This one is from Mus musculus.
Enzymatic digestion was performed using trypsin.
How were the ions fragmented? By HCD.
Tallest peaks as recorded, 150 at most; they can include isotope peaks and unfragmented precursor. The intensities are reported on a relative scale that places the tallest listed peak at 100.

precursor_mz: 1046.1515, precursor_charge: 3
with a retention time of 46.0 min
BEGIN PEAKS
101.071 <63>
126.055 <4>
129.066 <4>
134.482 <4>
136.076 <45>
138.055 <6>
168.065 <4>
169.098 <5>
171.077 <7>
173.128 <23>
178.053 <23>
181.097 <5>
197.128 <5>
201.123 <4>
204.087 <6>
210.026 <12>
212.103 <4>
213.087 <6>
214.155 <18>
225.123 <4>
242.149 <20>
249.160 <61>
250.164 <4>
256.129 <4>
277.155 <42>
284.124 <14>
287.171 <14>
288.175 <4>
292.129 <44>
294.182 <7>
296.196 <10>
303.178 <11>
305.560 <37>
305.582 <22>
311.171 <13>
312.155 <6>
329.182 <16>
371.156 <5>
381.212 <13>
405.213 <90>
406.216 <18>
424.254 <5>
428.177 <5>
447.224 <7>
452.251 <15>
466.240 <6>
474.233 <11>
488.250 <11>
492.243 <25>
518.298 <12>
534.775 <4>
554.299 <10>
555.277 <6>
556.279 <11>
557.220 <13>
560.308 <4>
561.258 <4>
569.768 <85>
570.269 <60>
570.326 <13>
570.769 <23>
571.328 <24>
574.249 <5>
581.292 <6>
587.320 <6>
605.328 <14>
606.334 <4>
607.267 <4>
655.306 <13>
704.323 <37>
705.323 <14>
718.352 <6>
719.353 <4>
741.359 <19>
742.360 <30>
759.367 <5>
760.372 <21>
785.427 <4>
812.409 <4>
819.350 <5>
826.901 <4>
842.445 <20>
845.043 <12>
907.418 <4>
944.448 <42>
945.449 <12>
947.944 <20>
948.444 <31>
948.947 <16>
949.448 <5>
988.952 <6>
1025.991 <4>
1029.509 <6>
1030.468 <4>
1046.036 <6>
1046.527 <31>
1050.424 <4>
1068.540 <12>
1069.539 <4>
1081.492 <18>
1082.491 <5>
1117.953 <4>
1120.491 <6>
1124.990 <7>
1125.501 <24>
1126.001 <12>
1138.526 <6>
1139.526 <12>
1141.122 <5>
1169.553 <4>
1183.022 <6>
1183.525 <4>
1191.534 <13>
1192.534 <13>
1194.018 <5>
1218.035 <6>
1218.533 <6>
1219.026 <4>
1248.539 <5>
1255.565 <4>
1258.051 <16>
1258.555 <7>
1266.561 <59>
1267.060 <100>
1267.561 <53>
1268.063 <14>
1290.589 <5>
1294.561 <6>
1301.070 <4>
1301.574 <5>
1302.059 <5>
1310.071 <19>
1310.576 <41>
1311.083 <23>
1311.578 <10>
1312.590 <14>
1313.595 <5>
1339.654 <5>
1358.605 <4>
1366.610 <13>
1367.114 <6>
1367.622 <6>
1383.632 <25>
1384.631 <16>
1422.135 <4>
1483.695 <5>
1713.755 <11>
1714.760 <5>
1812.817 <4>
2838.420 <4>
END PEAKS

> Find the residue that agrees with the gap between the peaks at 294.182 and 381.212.
Gap: 87.030 | Match: serine (S) | Residue mass: 87.032

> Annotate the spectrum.
294.182 = y2 +FK; 381.212 = y3 +S; 452.251 = y4 +A; 581.292 = y5 +E; 718.352 = y6 +H; 944.448 = y8 +PE; 1081.492 = y9 +H; 1255.565 = y11 +SS; 1312.590 = y12 +G; 1383.632 = y13 +A; 1713.755 = y16 +CQV; 1812.817 = y17 +V; 1124.990 = y21 2+; 1218.035 = y23 2+ +AD; 1266.561 = y24 2+ +P; 1310.071 = y25 2+ +S; 1366.610 = y26 2+ +L; 277.155 = b2 +LY; 405.213 = b3 +Q; 518.298 = b4 +L; 605.328 = b5 +S; 1422.135 = b27 2+; 1258.051 = y24-NH3 2+; 1301.070 = y25-H2O 2+; 587.320 = b5-H2O; 249.160 = a2; 256.129 = SPA internal; 284.124 = PAD internal; 311.171 = QLS-H2O internal; 329.182 = QLS internal; 371.156 = SPAD internal; 428.177 = PADSG internal; 492.243 = YQLS internal; 557.220 = PADSGE internal; 101.071 = Q immonium; 136.076 = Y immonium; 250.164 = a2 13C; 406.216 = b3 13C; 606.334 = b5 13C; 719.353 = y6 13C; 945.449 = y8 13C; 1082.491 = y9 13C; 1218.533 = y23 2+ 13C; 1219.026 = y23 2+ 13C2; 1258.555 = y24-NH3 2+ 13C; 1267.060 = y24 2+ 13C; 1267.561 = y24 2+ 13C2; 1268.063 = y24 2+ 13C3; 1301.574 = y25-H2O 2+ 13C; 1302.059 = y25-H2O 2+ 13C2; 1310.576 = y25 2+ 13C; 1311.083 = y25 2+ 13C2; 1311.578 = y25 2+ 13C3; 1313.595 = y12 13C; 1367.114 = y26 2+ 13C; 1367.622 = y26 2+ 13C2; 1384.631 = y13 13C; 1714.760 = y16 13C

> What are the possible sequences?
#1 LYQLSPADSGEYVCQVAGSSHPEHEASFK	99%

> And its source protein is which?
Basement membrane-specific heparan sulfate proteoglycan core protein (Hspg2, Q05793), residues 2300 to 2328.

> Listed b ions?
b2, b3, b4, b5 and b27.